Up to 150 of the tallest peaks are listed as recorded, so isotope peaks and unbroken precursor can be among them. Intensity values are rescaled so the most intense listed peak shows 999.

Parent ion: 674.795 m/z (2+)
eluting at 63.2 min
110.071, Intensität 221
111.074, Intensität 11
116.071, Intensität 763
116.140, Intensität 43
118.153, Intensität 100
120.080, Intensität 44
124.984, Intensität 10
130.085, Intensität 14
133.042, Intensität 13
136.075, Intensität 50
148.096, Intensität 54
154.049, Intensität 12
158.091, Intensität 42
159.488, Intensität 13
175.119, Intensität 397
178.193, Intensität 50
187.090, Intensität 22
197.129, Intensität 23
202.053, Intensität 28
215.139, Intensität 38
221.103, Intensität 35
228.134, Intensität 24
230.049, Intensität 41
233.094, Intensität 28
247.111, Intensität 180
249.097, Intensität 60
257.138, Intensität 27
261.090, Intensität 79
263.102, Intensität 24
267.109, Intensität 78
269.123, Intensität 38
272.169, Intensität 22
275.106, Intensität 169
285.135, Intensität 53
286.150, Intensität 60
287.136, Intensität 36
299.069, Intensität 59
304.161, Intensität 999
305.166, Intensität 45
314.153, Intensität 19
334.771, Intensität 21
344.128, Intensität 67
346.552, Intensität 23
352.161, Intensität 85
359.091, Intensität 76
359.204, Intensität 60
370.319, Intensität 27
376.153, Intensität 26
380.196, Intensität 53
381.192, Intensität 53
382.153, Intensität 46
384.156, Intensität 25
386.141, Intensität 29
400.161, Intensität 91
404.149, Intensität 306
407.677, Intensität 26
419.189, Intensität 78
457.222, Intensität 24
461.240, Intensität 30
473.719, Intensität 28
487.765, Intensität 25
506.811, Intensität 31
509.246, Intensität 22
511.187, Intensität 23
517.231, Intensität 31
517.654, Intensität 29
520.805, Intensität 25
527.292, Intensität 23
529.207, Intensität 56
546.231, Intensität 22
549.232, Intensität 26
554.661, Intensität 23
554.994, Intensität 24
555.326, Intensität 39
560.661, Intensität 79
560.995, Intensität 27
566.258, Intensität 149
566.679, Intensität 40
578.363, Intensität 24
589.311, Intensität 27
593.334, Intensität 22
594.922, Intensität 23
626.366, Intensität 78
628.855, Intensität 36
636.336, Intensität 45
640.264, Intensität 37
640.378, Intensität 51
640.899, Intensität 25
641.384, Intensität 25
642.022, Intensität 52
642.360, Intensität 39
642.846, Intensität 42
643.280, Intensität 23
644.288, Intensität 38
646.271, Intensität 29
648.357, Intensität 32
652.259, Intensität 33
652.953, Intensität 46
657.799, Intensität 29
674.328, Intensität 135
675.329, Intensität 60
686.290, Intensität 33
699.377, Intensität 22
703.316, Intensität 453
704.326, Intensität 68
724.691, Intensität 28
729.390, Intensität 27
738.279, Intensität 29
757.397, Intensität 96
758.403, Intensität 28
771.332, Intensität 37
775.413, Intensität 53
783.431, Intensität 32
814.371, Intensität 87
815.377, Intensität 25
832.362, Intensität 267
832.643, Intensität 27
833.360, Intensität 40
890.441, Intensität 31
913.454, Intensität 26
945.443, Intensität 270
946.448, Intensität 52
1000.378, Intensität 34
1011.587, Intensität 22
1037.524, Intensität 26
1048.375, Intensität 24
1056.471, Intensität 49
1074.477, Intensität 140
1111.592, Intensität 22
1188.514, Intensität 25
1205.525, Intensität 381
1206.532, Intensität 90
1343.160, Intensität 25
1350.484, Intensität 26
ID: (+28.03)-DMELEHFDER, probability 0.90
Modified residues: dimethylation on the N-terminus | Chemical formula: C57H85N15O21S | Explained intensity: 65% | Backbone bonds with an ion: 9 of 9 | Organism: Mus musculus | Observed mass: 1347.575 Da | Stretches of unproven order: none
Ion assignments:
ion	m/z
imm. H	110.071
imm. H iso1	111.074
a(1)	116.071
imm. F	120.080
y(1)-NH3	158.091
y(1)	175.119
int. ME-CO	233.094
a(2)	247.111
int. EH-H2O	249.097
int. HF-CO	257.138
int. ME	261.090
int. FD	263.102
int. EH	267.109
b(2)	275.106
int. HF	285.135
y(2)-H2O	286.150
y(2)-NH3	287.136
y(2)	304.161
y(2) iso1	305.166
y(5)++	352.161
a(3)	376.153
int. LEH	380.196
b(3)-H2O	386.141
int. HFD	400.161
b(3)	404.149
y(6)-H2O++	407.677
y(3)	419.189
b(4)	517.231
int. EHFD	529.207
y(4)-NH3	549.232
y(4)	566.258
b(5)	646.271
y(5)-NH3	686.290
y(5)	703.316
y(5) iso1	704.326
y(6)	832.362
y(6) iso1	833.360
y(7)	945.443
y(7) iso1	946.448
y(8)-H2O	1056.471
y(8)	1074.477
y(9)	1205.525
y(9) iso1	1206.532

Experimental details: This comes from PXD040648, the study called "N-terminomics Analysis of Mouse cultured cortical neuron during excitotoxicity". Species: Mus musculus. Conditions of this sample: strain: C57BL/6; material: primary cortical neurons (embryonic, 7 days in vitro); medium: neurobasal medium with B27; extract: N-terminal peptide enrichment (TAILS); fraction: fraction 1. For digestion, trypsin was used. How were the spectra acquired? On LTQ Orbitrap, using HCD.